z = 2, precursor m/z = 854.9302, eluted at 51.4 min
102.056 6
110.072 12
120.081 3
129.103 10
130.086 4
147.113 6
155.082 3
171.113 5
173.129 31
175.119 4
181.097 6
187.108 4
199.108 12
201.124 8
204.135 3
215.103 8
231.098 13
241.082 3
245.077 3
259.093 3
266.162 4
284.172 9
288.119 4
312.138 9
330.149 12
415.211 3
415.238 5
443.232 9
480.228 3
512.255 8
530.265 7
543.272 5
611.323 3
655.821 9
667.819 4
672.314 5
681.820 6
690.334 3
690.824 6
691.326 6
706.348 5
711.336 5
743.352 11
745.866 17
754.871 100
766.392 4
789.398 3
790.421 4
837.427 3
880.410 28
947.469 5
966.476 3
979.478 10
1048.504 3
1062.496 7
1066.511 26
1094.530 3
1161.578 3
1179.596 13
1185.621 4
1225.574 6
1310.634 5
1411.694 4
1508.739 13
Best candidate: SIPTMLSVHAEQMHK (secure)
Mods: none
Matched intensity: 77%
Measured neutral mass: 1707.846 Da
Residues whose order the peaks leave open: S1-I2
Fragment assignments:
102.056 6 immonium E
110.072 12 immonium H
120.081 3 ?
129.103 10 y1-H2O
130.086 4 y1-NH3
147.113 6 y1
155.082 3 ?
171.113 5 internal-PT-CO
173.129 31 a2
175.119 4 ?
181.097 6 internal-PT-H2O
187.108 4 internal-SV
199.108 12 internal-PT
201.124 8 b2
204.135 3 ?
215.103 8 ?
231.098 13 ?
241.082 3 ?
245.077 3 ?
259.093 3 ?
266.162 4 y2-H2O
284.172 9 y2
288.119 4 ?
312.138 9 internal-PTM-H2O
330.149 12 internal-PTM
415.211 3 y3
415.238 5 ?
443.232 9 internal-IPTM
480.228 3 ?
512.255 8 b5-H2O
530.265 7 b5
543.272 5 y4
611.323 3 ?
655.821 9 y11²⁺
667.819 4 ?
672.314 5 y5
681.820 6 ?
690.334 3 ?
690.824 6 ?
691.326 6 ?
706.348 5 y12²⁺
711.336 5 ?
743.352 11 y6
745.866 17 y13-H2O²⁺
754.871 100 y13²⁺
766.392 4 ?
789.398 3 ?
790.421 4 ?
837.427 3 ?
880.410 28 y7
947.469 5 ?
966.476 3 ?
979.478 10 y8
1048.504 3 y9-H2O
1062.496 7 ?
1066.511 26 y9
1094.530 3 ?
1161.578 3 y10-H2O
1179.596 13 y10
1185.621 4 ?
1225.574 6 ?
1310.634 5 y11
1411.694 4 y12
1508.739 13 y13

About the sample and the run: This one is from Homo sapiens. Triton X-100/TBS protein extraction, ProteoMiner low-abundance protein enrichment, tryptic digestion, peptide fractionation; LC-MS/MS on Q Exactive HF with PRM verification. Experimental condition: material: bladder tissue; method: LC-MS/MS, Q Exactive HF. Digested with trypsin. Fragmentation used: HCD.